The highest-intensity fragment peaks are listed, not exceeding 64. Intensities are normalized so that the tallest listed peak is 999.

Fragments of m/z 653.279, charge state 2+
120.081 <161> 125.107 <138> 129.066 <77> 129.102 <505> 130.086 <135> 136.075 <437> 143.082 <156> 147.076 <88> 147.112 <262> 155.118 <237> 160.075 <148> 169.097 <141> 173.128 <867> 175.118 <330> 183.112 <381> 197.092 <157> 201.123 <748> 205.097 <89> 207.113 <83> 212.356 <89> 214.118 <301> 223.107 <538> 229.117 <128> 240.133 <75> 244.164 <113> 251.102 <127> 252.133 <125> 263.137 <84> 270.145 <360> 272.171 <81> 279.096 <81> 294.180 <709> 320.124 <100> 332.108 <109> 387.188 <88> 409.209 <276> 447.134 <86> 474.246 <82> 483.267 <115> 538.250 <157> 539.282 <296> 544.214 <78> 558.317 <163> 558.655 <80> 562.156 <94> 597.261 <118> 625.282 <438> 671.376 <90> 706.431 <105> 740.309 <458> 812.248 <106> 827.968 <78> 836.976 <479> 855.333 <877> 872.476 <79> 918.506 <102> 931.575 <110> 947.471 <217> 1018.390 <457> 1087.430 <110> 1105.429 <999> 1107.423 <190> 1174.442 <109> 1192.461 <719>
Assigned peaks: 120.081 is Imm-F, 129.102 is y1-18, 130.086 is y1-17, 136.075 is Imm-Y, 147.112 is y1, 173.128 is a2, 183.112 is b2-18, 201.123 is b2, 223.107 is internal SY-28, 251.102 is internal SY, 270.145 is b3-18, 279.096 is internal YD, 294.180 is y2, 332.108 is internal DSE, 409.209 is y3, 447.134 is internal DDSE, 538.250 is y4, 544.214 is y9-18^2, 625.282 is y5, 740.309 is y6, 855.333 is y7, 1018.390 is y8, 1087.430 is y9-18, 1105.429 is y9, 1174.442 is y10-18, 1192.461 is y10
Shortlist:
1. LSSYDDSEDFK [99%]
PTMs: none
Calculated mass: 1304.5408 Da
Matched intensity: 66%
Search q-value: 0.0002
Residues the ladder does not order: none

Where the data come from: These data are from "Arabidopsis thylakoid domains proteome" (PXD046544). The analysed material came from Arabidopsis thaliana. Experimental condition: strain: Col-0; genotype: wild type; material: thylakoid stroma lamellae fraction. The protein sample was treated with trypsin for digestion. MS/MS on Q Exactive, fragmentation by HCD.